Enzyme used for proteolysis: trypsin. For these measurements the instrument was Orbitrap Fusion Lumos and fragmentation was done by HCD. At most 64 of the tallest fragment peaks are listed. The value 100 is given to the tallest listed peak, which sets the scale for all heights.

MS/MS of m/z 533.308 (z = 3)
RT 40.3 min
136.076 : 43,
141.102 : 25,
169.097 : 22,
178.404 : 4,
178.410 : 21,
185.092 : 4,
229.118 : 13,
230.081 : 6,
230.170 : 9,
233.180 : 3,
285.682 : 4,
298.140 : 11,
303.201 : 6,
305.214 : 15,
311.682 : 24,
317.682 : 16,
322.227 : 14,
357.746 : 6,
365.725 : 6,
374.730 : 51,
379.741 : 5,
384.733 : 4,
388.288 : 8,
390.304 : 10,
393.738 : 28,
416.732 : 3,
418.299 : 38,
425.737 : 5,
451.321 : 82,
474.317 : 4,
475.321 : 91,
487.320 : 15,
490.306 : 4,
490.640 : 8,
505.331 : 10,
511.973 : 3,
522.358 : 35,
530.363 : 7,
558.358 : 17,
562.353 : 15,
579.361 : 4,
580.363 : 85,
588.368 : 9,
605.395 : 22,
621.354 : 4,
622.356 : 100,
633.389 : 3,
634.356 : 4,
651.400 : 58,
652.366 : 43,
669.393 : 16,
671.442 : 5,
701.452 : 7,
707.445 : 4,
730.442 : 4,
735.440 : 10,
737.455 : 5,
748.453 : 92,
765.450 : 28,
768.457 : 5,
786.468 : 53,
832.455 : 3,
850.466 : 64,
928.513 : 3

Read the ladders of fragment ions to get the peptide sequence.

The precursor at m/z 533.308 with charge 3+ has a neutral mass of 1596.902 Da.

Reading the y ions from the C-terminus, with water plus a proton (19.018) as the start:
y1 451.321: +432.303 = K(+304.21)
y2 580.363: +129.042 = E
y3 651.400: +71.037 = A
y4 748.453: +97.053 = P
Last y -> MH+ (whole peptide): 849.46 = an open gap

b fragments, read from the N-terminus, starting with one proton (1.007):
b1 418.299: +417.292 = L/I with the terminal +304.21
b2 475.321: +57.022 = G
b3 622.356: +147.035 = M(+15.99)
b4 735.440: +113.084 = L/I
b5 850.466: +115.026 = D

The matched peptide reads [+304.2071]-LGM[+15.9949]LDPAEK[+304.2071] and has a calculated mass of 1596.904 Da. The ladders do not distinguish L from I.

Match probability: 0.99
Labelled peaks:
  141.102 internal PA-CO
  169.097 internal PA
  229.118 internal LD
  298.140 internal PAE
  305.214 cleaved tag
  365.725 y4-H2O 2+
  374.730 y4 2+
  390.304 a1
  418.299 b1
  451.321 y1
  475.321 b2
  511.973 prec-CH4SO 3+
  558.358 b3-CH4SO
  562.353 y2-H2O
  580.363 y2
  622.356 b3
  633.389 y3-H2O
  651.400 y3
  671.442 b4-CH4SO
  707.445 a4
  730.442 y4-H2O
  735.440 b4
  748.453 y4
  786.468 b5-CH4SO
  832.455 b5-H2O
  850.466 b5